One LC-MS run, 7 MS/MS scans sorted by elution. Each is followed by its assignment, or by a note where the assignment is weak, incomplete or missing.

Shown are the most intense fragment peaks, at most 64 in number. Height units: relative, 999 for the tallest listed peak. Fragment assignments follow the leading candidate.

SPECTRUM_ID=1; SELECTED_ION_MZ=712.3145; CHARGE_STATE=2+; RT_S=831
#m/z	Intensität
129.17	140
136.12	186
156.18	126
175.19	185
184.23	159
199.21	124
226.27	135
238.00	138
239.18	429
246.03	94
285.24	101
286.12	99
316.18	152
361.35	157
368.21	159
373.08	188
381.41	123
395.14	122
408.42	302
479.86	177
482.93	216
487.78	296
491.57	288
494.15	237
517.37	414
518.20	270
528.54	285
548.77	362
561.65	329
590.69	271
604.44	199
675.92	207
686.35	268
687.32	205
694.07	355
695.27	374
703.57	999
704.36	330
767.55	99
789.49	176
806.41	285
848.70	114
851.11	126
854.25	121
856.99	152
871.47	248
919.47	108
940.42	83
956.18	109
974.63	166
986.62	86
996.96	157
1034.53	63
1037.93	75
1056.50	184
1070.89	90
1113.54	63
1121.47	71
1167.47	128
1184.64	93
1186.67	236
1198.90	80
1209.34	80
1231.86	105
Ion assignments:
Y immonium 136.12
y1 175.19
b2-NH3 199.21
b3-H2O 285.24
y3-NH3 316.18
b4-NH3 373.08
y10++ 561.65
y6 686.35
prec-H2O++ 703.57
y8 871.47
y9 1034.53
y10 1121.47
Likeliest peptide: QSSSYGQHESASR
Confidence: fairly high, 90%
Other candidates: nothing close
Matched intensity: 23%

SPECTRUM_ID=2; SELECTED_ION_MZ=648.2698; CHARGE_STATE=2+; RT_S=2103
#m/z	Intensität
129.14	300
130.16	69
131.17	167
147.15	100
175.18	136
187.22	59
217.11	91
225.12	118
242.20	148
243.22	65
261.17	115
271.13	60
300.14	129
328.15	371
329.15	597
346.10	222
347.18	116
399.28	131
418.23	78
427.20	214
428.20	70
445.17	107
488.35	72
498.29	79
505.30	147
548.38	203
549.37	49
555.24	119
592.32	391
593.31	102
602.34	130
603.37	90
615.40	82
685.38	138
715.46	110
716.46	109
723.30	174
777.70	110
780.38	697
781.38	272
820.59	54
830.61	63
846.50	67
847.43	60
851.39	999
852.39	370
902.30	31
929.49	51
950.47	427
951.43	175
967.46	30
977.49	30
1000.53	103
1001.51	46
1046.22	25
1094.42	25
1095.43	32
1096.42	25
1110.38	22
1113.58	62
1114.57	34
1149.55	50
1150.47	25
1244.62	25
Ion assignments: no ion series assigned
Likeliest peptide: unknown

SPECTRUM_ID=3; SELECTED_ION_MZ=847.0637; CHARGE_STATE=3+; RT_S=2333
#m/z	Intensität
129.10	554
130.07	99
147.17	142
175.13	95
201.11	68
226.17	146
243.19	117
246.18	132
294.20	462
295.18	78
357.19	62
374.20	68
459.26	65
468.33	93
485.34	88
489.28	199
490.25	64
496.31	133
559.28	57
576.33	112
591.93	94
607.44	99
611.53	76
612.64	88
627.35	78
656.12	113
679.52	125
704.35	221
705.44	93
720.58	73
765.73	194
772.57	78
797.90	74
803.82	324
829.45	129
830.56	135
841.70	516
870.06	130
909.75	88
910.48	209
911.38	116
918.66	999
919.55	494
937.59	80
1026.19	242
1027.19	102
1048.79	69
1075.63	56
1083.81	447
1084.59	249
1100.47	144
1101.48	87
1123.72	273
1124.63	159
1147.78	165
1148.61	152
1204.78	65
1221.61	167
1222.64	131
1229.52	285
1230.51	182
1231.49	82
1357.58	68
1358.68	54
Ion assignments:
y1-H2O 129.10
y1 147.17
b2 246.18
y2 294.20
b3-NH3 357.19
b3 374.20
b4 489.28
b4 iso1 490.25
y4 496.31
b5-NH3 559.28
b5 576.33
b11++ 591.93
y16+++ 612.64
y5 627.35
b12++ 656.12
y11++ 679.52
b6 704.35
b6 iso1 705.44
b13++ 720.58
y20+++ 765.73
y21+++ 803.82
y15++ 870.06
y7 910.48
y7 iso1 911.38
y16++ 918.66
b9-H2O 937.59
y18++ 1026.19
y19++ 1083.81
y9 1100.47
y9 iso1 1101.48
b20++ 1123.72
y20++ 1147.78
y21++ 1204.78
y10 1229.52
y10 iso1 1230.51
y11 1357.58
y11 iso1 1358.68
Likeliest peptide: MNKDSKPPGNLKECSPWMSDFK
Confidence: fairly high, 90%
Other candidates: nothing close

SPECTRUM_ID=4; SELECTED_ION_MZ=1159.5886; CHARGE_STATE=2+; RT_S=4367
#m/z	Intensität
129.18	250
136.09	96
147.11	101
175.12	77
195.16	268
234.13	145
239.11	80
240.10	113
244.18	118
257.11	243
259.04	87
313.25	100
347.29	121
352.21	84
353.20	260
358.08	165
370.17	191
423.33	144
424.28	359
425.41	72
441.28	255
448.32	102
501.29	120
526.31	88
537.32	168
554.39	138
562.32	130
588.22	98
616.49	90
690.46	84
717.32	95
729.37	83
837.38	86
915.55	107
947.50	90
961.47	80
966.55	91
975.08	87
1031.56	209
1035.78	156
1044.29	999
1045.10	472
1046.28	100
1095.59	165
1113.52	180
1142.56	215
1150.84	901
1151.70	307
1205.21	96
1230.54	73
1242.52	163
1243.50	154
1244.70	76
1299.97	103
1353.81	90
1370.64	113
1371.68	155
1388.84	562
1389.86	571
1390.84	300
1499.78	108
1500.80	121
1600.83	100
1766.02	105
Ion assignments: no ion series assigned
Likeliest peptide: no reliable match

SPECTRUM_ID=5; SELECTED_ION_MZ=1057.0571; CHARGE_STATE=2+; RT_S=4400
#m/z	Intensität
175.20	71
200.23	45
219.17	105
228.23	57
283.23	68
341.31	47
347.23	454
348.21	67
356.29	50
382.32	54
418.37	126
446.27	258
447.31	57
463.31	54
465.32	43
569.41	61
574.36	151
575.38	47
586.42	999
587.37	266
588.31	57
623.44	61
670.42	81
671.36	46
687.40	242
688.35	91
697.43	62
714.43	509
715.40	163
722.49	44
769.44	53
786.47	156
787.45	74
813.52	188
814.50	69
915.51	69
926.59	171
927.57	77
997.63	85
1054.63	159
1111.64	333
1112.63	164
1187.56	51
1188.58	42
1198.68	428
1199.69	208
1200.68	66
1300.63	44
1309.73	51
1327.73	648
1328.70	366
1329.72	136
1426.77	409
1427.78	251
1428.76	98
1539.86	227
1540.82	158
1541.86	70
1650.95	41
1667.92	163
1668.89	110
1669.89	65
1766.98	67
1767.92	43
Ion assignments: no ion series assigned
Likeliest peptide: no peptide assigned

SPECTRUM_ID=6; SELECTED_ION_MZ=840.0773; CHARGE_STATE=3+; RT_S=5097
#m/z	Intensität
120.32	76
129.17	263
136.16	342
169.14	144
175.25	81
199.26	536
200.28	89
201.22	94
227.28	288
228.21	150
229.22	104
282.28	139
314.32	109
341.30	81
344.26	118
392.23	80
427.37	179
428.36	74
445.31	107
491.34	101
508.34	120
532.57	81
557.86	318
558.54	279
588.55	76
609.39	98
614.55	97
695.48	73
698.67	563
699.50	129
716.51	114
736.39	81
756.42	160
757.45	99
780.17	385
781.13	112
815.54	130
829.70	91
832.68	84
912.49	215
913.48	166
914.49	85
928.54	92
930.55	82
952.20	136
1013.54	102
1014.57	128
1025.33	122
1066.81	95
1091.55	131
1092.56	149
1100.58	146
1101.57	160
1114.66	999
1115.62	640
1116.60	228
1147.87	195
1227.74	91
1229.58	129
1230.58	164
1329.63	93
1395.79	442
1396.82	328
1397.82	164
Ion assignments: no ion series assigned
Likeliest peptide: not identified

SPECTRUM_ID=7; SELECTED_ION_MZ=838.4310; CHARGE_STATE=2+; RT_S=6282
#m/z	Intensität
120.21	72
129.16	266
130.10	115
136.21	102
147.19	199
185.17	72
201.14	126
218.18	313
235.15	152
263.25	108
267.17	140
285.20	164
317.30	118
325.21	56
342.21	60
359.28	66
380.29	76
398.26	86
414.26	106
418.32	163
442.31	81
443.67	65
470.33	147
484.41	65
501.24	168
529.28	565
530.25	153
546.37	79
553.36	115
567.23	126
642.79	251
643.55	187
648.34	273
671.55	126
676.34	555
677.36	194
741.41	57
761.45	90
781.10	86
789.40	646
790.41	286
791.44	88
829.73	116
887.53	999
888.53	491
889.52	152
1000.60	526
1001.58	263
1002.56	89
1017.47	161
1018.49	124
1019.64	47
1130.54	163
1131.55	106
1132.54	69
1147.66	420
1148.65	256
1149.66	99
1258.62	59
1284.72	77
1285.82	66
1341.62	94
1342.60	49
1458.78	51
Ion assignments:
y1-H2O 129.16
Y immonium 136.21
y1 147.19
y3 317.30
y4-H2O 398.26
a4 501.24
b4 529.28
b4 iso1 530.25
a5 648.34
b5 676.34
b5 iso1 677.36
prec-H2O++ 829.73
y10 1000.60
y10 iso1 1001.58
b10 1132.54
y11 1147.66
y11 iso1 1148.65
b12-H2O 1341.62
Likeliest peptide: FYAM(+15.99)FAAAENKVAVK
Confidence: low, 55%
Other candidates: other (low, 45%)

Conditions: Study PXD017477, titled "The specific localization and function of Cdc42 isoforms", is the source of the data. Sample source (organism): Homo sapiens. Conditions of this sample: strain: HEK; material: cell lysate; extract: GFP-Trap immunoprecipitation, on-bead trypsin/LysC digest; time: 2 days after transfection. The protein sample was treated with trypsin for digestion. Setup: Orbitrap Fusion, HCD. Fragment masses are of low resolution, good to about 0.5 m/z.